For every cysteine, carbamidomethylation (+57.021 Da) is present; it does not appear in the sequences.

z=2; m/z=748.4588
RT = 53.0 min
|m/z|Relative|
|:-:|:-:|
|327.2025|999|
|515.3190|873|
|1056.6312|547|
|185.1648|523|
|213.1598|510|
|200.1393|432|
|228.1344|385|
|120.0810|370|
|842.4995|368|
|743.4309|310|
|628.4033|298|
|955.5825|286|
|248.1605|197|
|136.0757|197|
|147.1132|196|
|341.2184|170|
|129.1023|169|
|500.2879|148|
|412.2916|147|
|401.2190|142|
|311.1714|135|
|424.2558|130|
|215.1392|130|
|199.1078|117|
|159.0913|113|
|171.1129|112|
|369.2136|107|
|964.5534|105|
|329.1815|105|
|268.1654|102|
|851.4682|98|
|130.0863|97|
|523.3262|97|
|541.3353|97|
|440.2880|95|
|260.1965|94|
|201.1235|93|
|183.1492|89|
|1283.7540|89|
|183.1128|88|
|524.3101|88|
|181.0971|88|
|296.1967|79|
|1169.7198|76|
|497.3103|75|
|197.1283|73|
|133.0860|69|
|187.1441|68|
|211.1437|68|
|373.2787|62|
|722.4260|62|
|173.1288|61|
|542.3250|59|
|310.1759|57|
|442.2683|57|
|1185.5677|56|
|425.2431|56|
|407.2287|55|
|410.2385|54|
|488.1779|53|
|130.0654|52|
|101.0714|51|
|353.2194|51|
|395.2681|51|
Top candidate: VLNITLVDLPGITK
Probability: 0.99
Modifications: none | Elemental formula: C69H122N16O20 | Calculated monoisotopic mass: 1494.9021 Da | Error: +0.6 ppm | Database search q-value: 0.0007 | Precursor neutral mass: 1494.903 Da | Residues whose order the peaks leave open: V1-L2, P10-I12
Peak assignments: 147.1132 (y1), 248.1605 (y2), 515.3190 (y5), 628.4033 (y6), 743.4309 (y7), 842.4995 (y8), 955.5825 (y9), 1056.6312 (y10), 1169.7198 (y11), 1283.7540 (y12), 213.1598 (b2), 327.2025 (b3), 440.2880 (b4), 541.3353 (b5), 129.1023 (y1-H2O), 130.0863 (y1-NH3), 497.3103 (y5-H2O), 310.1759 (b3-NH3), 523.3262 (b5-H2O), 524.3101 (b5-NH3), 185.1648 (a2), 412.2916 (a4), 171.1129 (internal-GI), 183.1492 (internal-LP-CO), 187.1441 (internal-IT-CO), 197.1283 (internal-IT-H2O), 200.1393 (internal-LN-CO), 211.1437 (internal-LP), 215.1392 (internal-IT), 228.1344 (internal-LN), 268.1654 (internal-LPG), 311.1714 (internal-NIT-H2O), 329.1815 (internal-NIT), 341.2184 (internal-LNI), 369.2136 (internal-PGIT), 425.2431 (internal-VDLP), 442.2683 (internal-LNIT)

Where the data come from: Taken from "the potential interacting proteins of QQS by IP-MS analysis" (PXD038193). Sample: Arabidopsis thaliana. Conditions of this sample: material: anthers; time: flower stage 12-15; genotype: QQS overexpression (35S:QQS-Flag); extract: anti-FLAG immunoprecipitation. Cleaved with trypsin. These are HCD spectra acquired on LTQ.